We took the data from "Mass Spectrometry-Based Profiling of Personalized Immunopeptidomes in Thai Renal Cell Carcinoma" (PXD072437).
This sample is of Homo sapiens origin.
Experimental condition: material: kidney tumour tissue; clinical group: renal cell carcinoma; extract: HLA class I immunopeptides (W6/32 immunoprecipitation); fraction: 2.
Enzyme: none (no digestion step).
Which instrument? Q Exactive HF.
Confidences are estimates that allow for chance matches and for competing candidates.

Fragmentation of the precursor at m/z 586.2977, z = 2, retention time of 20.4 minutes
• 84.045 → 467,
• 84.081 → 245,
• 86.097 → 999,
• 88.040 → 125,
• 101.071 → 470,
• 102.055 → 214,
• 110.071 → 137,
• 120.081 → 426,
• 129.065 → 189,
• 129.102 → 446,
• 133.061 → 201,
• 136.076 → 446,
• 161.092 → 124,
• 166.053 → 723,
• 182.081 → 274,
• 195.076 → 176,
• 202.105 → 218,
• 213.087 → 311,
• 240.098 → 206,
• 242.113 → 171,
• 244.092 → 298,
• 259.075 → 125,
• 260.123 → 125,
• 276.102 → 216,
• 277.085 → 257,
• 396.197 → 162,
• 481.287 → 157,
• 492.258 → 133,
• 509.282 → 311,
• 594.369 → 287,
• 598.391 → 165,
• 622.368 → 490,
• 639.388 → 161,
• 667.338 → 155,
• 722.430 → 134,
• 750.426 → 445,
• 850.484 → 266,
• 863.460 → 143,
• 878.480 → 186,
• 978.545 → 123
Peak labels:
84.045	a1
86.097	Imm-L/I
101.071	Imm-Q
102.055	y1-CH4SO
166.053	y1
240.098	b2
276.102	y2-H2O
277.085	y2-NH3
396.197	b3
481.287	a4
492.258	b4-NH3
509.282	b4
594.369	a5
622.368	b5
722.430	a6
750.426	b6
850.484	a7
878.480	b7
Best candidate: (-17.03)-QQRLLQQQM(+15.99)
Confidence: firm
Molecular formula: C48H82N16O16S | Error: -0.6 ppm | Bonds covered: 7 of 8 | Protein: Histone acetyltransferase p300 (EP300, Q09472) | Species: Homo sapiens | Order taken from the database: Q1-Q2